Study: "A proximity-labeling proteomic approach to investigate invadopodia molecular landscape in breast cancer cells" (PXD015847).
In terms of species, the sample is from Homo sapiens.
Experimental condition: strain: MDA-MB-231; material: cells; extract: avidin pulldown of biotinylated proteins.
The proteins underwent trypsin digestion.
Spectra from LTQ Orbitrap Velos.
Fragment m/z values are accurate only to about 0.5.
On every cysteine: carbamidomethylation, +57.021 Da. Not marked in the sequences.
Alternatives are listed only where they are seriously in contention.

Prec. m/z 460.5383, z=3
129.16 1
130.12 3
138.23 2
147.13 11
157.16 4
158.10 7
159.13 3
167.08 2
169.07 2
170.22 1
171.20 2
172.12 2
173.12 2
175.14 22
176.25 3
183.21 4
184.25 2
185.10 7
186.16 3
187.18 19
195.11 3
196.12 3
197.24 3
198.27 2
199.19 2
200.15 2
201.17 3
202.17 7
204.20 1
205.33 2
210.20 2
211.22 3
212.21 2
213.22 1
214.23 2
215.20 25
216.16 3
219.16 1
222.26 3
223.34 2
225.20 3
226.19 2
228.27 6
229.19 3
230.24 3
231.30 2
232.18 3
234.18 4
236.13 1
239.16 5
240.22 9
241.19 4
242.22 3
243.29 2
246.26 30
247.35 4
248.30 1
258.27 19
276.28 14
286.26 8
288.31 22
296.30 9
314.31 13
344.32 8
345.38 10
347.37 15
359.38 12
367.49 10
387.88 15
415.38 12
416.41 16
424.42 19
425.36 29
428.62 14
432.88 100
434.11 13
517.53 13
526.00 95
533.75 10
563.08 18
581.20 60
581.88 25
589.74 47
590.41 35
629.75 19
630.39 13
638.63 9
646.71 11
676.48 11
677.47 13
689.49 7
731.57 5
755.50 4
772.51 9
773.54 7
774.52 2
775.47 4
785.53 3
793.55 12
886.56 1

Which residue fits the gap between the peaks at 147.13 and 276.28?
A residue mass of 129.04, that of glutamate (E), matches the observed gap of 129.15.

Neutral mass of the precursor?
The expression (m/z − 1.00728) × 3 evaluates to 1378.593 Da.

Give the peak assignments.
147.13 = y1, 185.10 = b2-NH3, 202.17 = b2, 276.28 = y2, 347.37 = y5++, 415.38 = b7-H2O++, 424.42 = b7++ or y7-NH3++, 432.88 = y7++, 526.00 = y8++, 589.74 = y9++, 646.71 = y10++

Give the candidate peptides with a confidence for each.
SNQWGNCKEEK
Confidence in the match: 99%
Also possible: nothing close

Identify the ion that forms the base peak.
m/z 432.88 represents y7++, namely the last 7 residues (GNCKEEK), charge 2+.